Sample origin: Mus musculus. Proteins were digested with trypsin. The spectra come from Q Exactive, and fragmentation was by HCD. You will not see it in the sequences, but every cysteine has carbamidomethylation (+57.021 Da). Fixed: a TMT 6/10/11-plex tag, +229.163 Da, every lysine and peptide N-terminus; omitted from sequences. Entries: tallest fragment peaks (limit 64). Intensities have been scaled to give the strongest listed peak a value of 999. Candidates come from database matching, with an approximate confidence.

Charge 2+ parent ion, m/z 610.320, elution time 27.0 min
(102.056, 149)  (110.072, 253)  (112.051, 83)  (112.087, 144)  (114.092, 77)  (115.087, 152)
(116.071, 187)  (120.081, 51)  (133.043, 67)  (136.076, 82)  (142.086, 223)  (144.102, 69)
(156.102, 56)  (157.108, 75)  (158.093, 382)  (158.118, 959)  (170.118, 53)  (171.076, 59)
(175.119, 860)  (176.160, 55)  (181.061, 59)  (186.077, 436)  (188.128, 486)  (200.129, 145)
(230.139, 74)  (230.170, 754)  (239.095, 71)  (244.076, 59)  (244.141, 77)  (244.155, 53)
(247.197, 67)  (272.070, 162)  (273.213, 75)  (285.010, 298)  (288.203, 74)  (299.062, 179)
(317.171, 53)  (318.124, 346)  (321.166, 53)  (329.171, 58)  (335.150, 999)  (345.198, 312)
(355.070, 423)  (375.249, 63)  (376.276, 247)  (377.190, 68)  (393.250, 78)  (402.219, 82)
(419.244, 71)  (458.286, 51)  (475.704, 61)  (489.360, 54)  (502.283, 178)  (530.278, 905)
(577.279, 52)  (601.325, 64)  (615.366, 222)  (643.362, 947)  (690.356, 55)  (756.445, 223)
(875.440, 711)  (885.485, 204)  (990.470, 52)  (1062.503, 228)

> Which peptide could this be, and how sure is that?
- DGQLIECR, probability 0.99

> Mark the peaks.
E immonium = 102.056, R-NH3 immonium = 112.087, C(cam) immonium = 133.043, y1-H2O = 157.108, y1-NH3 = 158.093, y1 = 175.119, intact tag = 230.170, y2-NH3 = 318.124, y2 = 335.150, b1 = 345.198, b2 = 402.219, a3 = 502.283, b3 = 530.278, y4 = 577.279, a4 = 615.366, b4 = 643.362, y5 = 690.356, b5 = 756.445, y7 = 875.440, b6 = 885.485

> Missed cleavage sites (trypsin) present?
Zero missed sites.